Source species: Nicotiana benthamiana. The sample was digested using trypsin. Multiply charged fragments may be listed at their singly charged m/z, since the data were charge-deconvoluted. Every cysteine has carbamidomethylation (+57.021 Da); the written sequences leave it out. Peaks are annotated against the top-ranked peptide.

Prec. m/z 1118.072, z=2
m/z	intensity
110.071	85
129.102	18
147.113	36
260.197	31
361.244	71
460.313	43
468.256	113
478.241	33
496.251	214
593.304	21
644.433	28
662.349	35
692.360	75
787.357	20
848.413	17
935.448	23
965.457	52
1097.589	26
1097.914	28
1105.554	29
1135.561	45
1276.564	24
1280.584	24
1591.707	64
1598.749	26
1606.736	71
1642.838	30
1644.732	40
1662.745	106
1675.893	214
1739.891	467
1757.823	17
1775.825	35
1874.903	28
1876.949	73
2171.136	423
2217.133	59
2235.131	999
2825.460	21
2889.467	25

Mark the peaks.
Imm-H 110.071; y(1)-H2O 129.102; y(1) 147.113; y(2) 260.197; y(3) 361.244; y(4) 460.313; a(5) 468.256; b(5)-H2O 478.241; b(5) 496.251; b(6) 593.304; y(6) 644.433; b(14)-H2O++ 787.357; b(11) 1276.564; b(14) 1591.707; b(15)-CH4SO 1598.749; y(14) 1642.838; b(15)-H2O 1644.732; b(15) 1662.745; y(15)-CH4SO 1675.893; y(15) 1739.891; b(16)-H2O 1757.823; b(16) 1775.825; b(17) 1874.903; y(16) 1876.949; precursor 2235.131

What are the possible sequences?
1) TASVHPPYFEM[+15.9949]ISDAIVTLK, 0.99

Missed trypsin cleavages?
None were missed.